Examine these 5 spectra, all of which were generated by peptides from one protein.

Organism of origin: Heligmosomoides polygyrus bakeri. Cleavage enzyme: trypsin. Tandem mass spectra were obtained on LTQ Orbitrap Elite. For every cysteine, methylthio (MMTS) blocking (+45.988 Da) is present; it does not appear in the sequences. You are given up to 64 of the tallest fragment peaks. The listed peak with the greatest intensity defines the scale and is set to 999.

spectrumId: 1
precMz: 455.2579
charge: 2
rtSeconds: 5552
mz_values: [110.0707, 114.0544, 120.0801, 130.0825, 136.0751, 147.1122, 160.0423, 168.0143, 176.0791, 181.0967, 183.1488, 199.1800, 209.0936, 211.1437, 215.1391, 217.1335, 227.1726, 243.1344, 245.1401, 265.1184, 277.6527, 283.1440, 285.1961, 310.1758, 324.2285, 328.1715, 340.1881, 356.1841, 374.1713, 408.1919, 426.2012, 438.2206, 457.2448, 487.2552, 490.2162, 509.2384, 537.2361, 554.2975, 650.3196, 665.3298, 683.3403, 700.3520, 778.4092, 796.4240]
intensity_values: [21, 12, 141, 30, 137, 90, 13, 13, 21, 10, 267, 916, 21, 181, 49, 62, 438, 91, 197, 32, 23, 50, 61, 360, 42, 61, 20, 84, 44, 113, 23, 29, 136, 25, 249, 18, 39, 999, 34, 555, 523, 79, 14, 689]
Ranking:
1. ILEPFYK	99%
Peaks accounted for:
147.11 y1
310.18 y2
457.24 y3
554.30 y4
277.65 y4²⁺
683.34 y5
796.42 y6
227.17 b2
665.33 y5-H2O
778.41 y6-H2O
199.18 a2
215.14 int. LE-CO
243.13 int. LE
340.19 int. LEP
374.17 int. EPF
408.19 int. PFY
487.26 int. LEPF
537.24 int. EPFY
120.08 imm. F
136.08 imm. Y

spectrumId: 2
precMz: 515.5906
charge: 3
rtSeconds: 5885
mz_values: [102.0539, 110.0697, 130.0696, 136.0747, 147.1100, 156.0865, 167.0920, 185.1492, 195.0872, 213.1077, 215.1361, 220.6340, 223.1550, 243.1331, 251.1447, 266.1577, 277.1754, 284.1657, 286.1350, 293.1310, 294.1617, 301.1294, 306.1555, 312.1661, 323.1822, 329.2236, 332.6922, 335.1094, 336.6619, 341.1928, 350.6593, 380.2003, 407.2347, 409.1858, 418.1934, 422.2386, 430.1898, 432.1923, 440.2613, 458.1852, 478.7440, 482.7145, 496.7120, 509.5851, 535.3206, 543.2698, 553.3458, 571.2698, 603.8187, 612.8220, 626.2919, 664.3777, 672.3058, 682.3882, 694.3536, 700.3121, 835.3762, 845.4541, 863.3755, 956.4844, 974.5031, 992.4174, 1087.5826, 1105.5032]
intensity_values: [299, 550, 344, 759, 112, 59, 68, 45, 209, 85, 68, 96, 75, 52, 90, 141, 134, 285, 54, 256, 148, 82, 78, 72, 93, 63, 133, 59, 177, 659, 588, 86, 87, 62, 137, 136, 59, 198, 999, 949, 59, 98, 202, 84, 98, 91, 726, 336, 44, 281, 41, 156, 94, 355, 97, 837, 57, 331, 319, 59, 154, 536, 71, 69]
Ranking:
1. (+26)-MYHIEYEIVGHK	85%
Peaks accounted for:
341.19 y3
440.26 y4
220.63 y4²⁺
553.35 y5
277.18 y5²⁺
682.39 y6
845.45 y7
974.50 y8
1087.58 y9
612.82 y10²⁺
694.35 y11²⁺
458.19 b3
571.27 b4
286.14 b4²⁺
700.31 b5
350.66 b5²⁺
863.38 b6
432.19 b6²⁺
992.42 b7
496.71 b7²⁺
1105.50 b8
323.18 y3-H2O
664.38 y6-H2O
332.69 y6-H2O²⁺
956.48 y8-H2O
478.74 y8-H2O²⁺
603.82 y10-H2O²⁺
130.07 a1
293.13 a2
430.19 a3
835.38 a6
509.59 parent-H2O³⁺
167.09 int. GH-CO
195.09 int. GH
243.13 int. IE
301.13 int. YH
102.05 imm. E
110.07 imm. H
136.07 imm. Y

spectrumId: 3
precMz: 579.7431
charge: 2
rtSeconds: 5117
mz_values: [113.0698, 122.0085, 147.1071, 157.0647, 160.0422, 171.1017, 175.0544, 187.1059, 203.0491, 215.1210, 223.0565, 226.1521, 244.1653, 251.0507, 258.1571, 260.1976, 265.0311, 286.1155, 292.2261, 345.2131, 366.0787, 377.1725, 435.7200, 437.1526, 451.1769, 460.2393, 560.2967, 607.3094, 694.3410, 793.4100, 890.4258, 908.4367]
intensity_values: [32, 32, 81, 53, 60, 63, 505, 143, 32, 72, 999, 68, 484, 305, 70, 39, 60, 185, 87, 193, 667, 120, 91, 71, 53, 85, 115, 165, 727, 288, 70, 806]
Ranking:
1. TCDVSFDTPK	99%
Peaks accounted for:
244.17 y2
345.21 y3
460.24 y4
607.31 y5
694.34 y6
793.41 y7
908.44 y8
251.05 b2
366.08 b3
890.43 y8-H2O
223.06 a2
187.11 int. VS
265.03 int. CD

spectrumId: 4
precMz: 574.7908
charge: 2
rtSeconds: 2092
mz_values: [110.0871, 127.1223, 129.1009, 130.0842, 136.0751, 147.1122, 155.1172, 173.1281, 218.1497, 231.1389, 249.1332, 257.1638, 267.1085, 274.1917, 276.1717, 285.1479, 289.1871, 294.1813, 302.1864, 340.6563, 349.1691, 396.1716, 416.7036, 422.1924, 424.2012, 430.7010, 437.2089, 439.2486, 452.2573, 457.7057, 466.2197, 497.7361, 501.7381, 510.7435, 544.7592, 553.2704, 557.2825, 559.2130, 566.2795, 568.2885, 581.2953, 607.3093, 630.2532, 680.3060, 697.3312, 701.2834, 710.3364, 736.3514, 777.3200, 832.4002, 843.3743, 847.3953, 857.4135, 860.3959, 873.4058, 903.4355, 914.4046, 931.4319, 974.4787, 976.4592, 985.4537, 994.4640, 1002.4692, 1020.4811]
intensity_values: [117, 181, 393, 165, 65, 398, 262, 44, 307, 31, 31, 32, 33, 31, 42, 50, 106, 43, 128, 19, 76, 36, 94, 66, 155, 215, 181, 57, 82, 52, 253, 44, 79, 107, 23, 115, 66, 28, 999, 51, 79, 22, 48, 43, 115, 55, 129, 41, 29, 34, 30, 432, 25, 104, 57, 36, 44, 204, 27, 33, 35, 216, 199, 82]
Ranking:
1. (+26)-KFHEEYAAK	90%
Peaks accounted for:
147.11 y1
218.15 y2
289.19 y3
581.30 y5
710.34 y6
847.40 y7
424.20 y7²⁺
994.46 y8
497.74 y8²⁺
155.12 b1
302.19 b2
439.25 b3
568.29 b4
697.33 b5
349.17 b5²⁺
860.40 b6
430.70 b6²⁺
931.43 b7
466.22 b7²⁺
1002.47 b8
501.74 b8²⁺
129.10 y1-H2O
130.08 y1-NH3
976.46 y8-H2O
680.31 b5-NH3
340.66 b5-NH3²⁺
843.37 b6-NH3
422.19 b6-NH3²⁺
914.40 b7-NH3
457.71 b7-NH3²⁺
127.12 a1
274.19 a2
832.40 a6
903.44 a7
974.48 a8
566.28 parent-NH3²⁺
267.11 int. HE
559.21 int. HEEY
136.08 imm. Y

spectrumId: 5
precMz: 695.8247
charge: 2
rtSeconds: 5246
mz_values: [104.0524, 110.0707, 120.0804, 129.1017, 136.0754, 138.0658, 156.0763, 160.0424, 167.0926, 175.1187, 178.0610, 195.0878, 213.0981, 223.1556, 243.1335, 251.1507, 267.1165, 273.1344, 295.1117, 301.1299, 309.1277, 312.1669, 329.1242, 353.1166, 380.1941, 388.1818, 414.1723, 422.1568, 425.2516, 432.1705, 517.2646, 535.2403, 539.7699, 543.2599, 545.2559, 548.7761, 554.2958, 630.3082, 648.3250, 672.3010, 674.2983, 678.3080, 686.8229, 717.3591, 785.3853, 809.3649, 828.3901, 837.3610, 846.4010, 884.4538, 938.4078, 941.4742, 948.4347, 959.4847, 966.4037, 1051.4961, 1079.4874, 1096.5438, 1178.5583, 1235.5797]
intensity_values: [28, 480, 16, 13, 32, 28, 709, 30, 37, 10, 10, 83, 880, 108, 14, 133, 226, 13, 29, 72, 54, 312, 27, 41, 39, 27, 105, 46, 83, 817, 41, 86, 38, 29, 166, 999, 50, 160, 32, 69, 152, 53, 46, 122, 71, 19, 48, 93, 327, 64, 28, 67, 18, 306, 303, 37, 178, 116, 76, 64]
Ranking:
1. MYHIEYEIVGH	99%
Peaks accounted for:
156.08 y1
213.10 y2
312.17 y3
425.25 y4
554.30 y5
717.36 y6
846.40 y7
959.48 y8
1096.54 y9
548.78 y9²⁺
630.31 y10²⁺
295.11 b2
432.17 b3
545.26 b4
674.30 b5
837.36 b6
966.40 b7
1079.49 b8
1178.56 b9
1235.58 b10
138.07 y1-H2O
195.09 y2-H2O
828.39 y7-H2O
941.47 y8-H2O
539.77 y9-H2O²⁺
267.12 a2
809.36 a6
938.41 a7
1051.50 a8
686.82 parent-H2O²⁺
223.16 int. HI-CO
243.13 int. IE
251.15 int. HI
273.13 int. YH-CO
301.13 int. YH
380.19 int. HIE
422.16 int. EYE
535.24 int. IEYE
543.26 int. YHIE
104.05 imm. M
110.07 imm. H
136.08 imm. Y

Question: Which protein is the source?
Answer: SnoaL-like domain-containing protein (HPBE_LOCUS351, A0A183F2I9).

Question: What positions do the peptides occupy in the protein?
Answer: ILEPFYK (20-26), KFHEEYAAK (74-82), TCDVSFDTPK (111-120), MYHIEYEIVGH (140-150), MYHIEYEIVGHK (140-151).

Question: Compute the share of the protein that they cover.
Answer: Sequence coverage is 25% (38 of 151 residues).